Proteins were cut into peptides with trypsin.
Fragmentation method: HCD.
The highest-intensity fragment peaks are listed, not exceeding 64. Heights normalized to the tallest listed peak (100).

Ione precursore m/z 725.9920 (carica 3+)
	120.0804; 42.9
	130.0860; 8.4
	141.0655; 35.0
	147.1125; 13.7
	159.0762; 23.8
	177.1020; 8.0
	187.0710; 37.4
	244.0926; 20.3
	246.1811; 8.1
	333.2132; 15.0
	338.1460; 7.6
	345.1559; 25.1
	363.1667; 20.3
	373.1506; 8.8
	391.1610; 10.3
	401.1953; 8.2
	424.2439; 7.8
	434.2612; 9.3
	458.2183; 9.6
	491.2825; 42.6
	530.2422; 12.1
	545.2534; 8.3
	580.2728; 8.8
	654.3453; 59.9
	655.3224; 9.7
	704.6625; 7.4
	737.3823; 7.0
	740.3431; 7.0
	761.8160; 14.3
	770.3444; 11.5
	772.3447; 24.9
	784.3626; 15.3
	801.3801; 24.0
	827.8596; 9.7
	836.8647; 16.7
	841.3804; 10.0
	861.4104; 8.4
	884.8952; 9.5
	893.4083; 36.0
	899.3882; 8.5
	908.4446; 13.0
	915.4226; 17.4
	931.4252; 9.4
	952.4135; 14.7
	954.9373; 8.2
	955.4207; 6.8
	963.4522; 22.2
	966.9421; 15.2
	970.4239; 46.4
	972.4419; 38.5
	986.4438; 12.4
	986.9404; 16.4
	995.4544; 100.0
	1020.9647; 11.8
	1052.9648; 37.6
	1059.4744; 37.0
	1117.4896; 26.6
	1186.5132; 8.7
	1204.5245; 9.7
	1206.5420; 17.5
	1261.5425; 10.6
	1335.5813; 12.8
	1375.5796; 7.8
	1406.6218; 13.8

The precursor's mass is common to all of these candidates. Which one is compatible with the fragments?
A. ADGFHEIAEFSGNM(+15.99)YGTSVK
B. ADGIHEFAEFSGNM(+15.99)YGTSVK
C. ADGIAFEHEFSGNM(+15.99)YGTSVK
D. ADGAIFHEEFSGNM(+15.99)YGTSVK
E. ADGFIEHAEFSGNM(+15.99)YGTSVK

E.

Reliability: almost certain
Fragment ions:
ion	m/z
y18^2+	995.4544
y6	654.3453
b9	970.4239
Imm-F	120.0804
y5	491.2825
y9	972.4419
y19^2+	1052.9648
b2	187.0710
y10	1059.4744
y16^2+	893.4083
b10	1117.4896
y14^2+	772.3447
y7	801.3801
a2	159.0762
y18-CH4SO^2+	963.4522
b3	244.0926
a4	363.1667
y11	1206.5420
y8	915.4226
y15^2+	836.8647
y18-NH3^2+	986.9404
y17^2+	966.9421
y3	333.2132
b9-H2O	952.4135
b14^2+	761.8160
y13	1406.6218
y1	147.1125
y9-CH4SO	908.4446
y12	1335.5813
y18-H2O^2+	986.4438
y10^2+	530.2422
y19-CH4SO^2+	1020.9647
b7	770.3444
b12	1261.5425
b4	391.1610
b8	841.3804
b11	1204.5245
y15-H2O^2+	827.8596
y8^2+	458.2183
y16-NH3^2+	884.8952
y4	434.2612
b4-H2O	373.1506
b11-H2O	1186.5132
y16-CH4SO^2+	861.4104
y1-NH3	130.0860
y7^2+	401.1953
y2	246.1811
b13	1375.5796
int. EHA	338.1460
parent-CH4SO^3+	704.6625
y14-CH4SO^2+	740.3431
y7-CH4SO	737.3823
y9-NH3	955.4207